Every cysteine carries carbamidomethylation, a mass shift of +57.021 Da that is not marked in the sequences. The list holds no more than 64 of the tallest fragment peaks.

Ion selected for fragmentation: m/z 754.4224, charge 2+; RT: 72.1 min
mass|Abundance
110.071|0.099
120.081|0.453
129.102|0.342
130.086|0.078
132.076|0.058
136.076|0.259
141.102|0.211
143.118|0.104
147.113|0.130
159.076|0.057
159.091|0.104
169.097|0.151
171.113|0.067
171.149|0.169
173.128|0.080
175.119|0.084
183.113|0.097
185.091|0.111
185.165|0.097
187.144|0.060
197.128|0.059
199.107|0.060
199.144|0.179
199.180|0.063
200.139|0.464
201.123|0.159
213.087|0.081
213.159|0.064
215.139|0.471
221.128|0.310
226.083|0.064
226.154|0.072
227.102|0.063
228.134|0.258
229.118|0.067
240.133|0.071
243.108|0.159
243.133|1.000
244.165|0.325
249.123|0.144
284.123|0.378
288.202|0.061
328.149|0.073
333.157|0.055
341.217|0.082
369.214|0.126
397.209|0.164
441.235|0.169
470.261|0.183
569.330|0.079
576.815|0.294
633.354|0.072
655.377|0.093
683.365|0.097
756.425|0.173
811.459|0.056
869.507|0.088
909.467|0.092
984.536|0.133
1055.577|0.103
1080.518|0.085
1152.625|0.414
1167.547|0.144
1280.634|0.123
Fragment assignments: 147.113 is y1 | 244.165 is y2 | 470.261 is y4 | 655.377 is y6 | 756.425 is y7 | 869.507 is y8 | 984.536 is y9 | 1055.577 is y10 | 1152.625 is y11 | 576.815 is y11^2 | 633.354 is y12^2 | 243.133 is b2 | 129.102 is y1-H2O | 130.086 is y1-NH3 | 226.154 is y2-H2O | 215.139 is a2 | 284.123 is int(PAD) | 397.209 is int(LPAD)
Putative peptide: IELPADITGKPEPK - 99%
Modified residues: none
Precursor error: +0.6 ppm
Explained intensity: 44%
Protein: Titin isoform X1 (ttn.2, A0AC58GHF7)
Residues: 12346-12359
Probable second peptide in the scan: NILSSTTSETGELR/2 at m/z 754.38, with 175.119 is y1 | 228.134 is b2 | 288.202 is y2 | 341.217 is b3 | 1080.518 is y10 | 1167.547 is y11 | 1280.634 is y12

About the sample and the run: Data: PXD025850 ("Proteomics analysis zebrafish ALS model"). Species sampled: Danio rerio. Sample details: material: whole larvae; time: 6 days post fertilization. Proteolysis was carried out with trypsin. Data were collected on Q Exactive.